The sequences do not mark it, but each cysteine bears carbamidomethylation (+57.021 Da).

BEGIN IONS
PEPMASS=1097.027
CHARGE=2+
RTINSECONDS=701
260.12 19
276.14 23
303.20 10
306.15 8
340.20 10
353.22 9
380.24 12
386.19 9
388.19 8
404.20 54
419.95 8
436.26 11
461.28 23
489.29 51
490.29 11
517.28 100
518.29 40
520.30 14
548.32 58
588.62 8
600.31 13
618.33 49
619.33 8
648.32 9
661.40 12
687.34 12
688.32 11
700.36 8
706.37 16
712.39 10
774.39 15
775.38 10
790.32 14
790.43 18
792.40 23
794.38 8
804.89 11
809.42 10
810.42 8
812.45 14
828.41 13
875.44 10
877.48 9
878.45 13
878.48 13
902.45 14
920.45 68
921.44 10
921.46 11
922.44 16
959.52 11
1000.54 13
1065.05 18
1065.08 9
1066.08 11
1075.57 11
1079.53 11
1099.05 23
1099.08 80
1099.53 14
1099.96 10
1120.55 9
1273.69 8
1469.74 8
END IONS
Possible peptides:
  M(+15.99)QQITSSQPTPTSELSSAQR (prob. 99%)
Mods: oxidation on M1
Chemical formula: C88H149N27O36S
Calculated monoisotopic mass: 2192.0379 Da
Matched intensity: 56%
Cleavages seen: 13 of 19
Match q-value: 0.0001
From protein: Protein SYG1 (SYG1, P40528)
Protein's organism: Saccharomyces cerevisiae
Observed mass: 2192.039 Da
Order taken from the database: M1-Q2, P9-T10, P11-T12, S17-A18, Q19-R20
Peaks accounted for: {"276.14": "b2", "303.20": "y2", "386.19": "b3-H2O", "404.20": "b3", "461.28": "y4", "489.29": "a4", "517.28": "b4", "518.29": "b4 M+1", "548.32": "y5", "600.31": "b5-H2O", "618.33": "b5", "619.33": "b5 M+1", "661.40": "y6", "687.34": "b6-H2O", "774.39": "b7-H2O", "790.43": "y7", "792.40": "b7", "877.48": "y8", "902.45": "b8-H2O", "920.45": "b8", "921.44": "b8 M+1", "959.52": "y18++", "1000.54": "b9-NH3", "1075.57": "y10", "1273.69": "y12"}

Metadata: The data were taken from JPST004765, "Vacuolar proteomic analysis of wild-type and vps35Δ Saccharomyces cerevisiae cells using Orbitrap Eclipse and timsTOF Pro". Sample source (organism): Saccharomyces cerevisiae. The sample: strain: BY4741; material: isolated vacuoles; genotype: vps35 deletion; time: stationary phase. The protease used was trypsin. Low-resolution MS/MS; allow 0.5 m/z on fragment masses.